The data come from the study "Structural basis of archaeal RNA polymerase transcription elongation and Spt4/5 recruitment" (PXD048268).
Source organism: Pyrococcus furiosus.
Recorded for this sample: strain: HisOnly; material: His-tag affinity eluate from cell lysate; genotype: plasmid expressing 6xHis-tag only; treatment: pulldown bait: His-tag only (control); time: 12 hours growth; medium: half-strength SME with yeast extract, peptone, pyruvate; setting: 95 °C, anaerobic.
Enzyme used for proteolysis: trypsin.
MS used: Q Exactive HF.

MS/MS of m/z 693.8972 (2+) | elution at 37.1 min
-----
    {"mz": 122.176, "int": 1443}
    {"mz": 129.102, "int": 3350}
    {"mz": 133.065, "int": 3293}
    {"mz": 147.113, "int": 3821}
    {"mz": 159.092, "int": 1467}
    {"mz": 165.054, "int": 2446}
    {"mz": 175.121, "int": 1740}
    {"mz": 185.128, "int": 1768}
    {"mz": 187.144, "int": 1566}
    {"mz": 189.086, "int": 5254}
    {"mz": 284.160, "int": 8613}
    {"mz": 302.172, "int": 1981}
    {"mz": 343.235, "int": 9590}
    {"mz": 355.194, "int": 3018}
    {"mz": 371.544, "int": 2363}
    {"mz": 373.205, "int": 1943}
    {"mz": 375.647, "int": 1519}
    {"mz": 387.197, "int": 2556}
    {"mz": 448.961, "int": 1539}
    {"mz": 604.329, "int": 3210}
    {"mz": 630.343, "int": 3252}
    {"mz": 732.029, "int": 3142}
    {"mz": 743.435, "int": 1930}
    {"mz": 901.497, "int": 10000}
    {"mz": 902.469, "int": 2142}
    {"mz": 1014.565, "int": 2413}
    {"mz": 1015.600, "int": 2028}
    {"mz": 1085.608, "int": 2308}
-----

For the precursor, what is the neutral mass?
1385.780 Da, found by subtracting 1.00728 from the m/z and multiplying the difference by 2.

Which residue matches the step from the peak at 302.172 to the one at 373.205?
The step is 71.033; alanine (A) has residue mass 71.037 and matches it.

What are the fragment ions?
147.113 -> y1 +K, 343.235 -> y3 +PV, 630.343 -> y6 +TGE, 743.435 -> y7 +I, 901.497 -> y9 +SA, 1014.565 -> y10 +L, 1085.608 -> y11 +A, 189.086 -> b2 +TS, 302.172 -> b3 +I, 373.205 -> b4 +A, 129.102 -> y1-H2O, 284.160 -> b3-H2O, 355.194 -> b4-H2O, 185.128 -> internal-IA

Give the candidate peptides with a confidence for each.
TSIALSAITGEPVK
Posterior probability: 99%

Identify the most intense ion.
For m/z 901.497, the assignment is y9: the last 9 residues (SAITGEPVK), charge 1+.